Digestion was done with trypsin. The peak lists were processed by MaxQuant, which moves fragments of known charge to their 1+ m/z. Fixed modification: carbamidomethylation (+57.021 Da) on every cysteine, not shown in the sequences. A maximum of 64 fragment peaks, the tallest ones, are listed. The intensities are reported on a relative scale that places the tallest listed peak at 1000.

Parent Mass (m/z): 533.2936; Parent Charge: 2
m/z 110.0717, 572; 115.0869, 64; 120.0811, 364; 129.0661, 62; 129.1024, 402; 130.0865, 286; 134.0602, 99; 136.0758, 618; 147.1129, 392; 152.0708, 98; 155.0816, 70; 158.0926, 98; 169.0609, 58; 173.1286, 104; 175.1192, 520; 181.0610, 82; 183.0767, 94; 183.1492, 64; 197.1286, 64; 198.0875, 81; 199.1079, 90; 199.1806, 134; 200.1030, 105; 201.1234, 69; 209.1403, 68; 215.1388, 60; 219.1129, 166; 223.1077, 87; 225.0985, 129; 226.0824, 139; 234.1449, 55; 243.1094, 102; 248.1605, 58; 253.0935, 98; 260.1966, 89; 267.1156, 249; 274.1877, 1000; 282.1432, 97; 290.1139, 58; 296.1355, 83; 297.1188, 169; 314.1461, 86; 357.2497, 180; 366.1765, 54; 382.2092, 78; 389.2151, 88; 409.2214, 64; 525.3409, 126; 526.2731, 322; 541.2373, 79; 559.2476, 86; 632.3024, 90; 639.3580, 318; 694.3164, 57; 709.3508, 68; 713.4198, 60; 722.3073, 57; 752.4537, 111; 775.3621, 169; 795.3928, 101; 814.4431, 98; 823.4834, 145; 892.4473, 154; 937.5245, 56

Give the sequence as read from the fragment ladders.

Since the precursor at m/z 533.2936 has charge 2+, its neutral mass is 1064.573 Da.

y series, reading in from the C-terminus, initial value water plus a proton (19.018):
y1 175.1192: +156.1014 = R
y2 274.1877: +99.0685 = V
y3 389.2151: +115.0274 = D
y4 526.2731: +137.0580 = H
y5 639.3580: +113.0849 = L/I
y7 823.4834: +184.1254 = a gap consistent with A + L/I
y8 937.5245: +114.0411 = N
Final y -> MH+: 128.06 = Q

From a start of one proton (1.007), the b ions read from the N-terminal end:
b2 243.1094: +242.1021 = a gap consistent with N + Q
b3 314.1461: +71.0367 = A

b 314.1461 plus y 639.3580 differs from the neutral mass plus two protons by 113.08 = L/I

Answer: the peptide is QNALLHDVR, with calculated mass 1064.573 Da. Note that the steps do not separate L from I.

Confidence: 0.99
Labelled peaks: Imm-H (110.07) | y1-NH3 (158.09) | y1 (175.12) | b2-H2O (225.10) | b2-NH3 (226.08) | b2 (243.11) | internal-HD (253.09) | y2 (274.19) | b3-H2O (296.14) | b3-NH3 (297.12) | b3 (314.15) | internal-LHD (366.18) | y3 (389.22) | b4-H2O (409.22) | y4 (526.27) | y5 (639.36) | y7 (823.48) | y8 (937.52)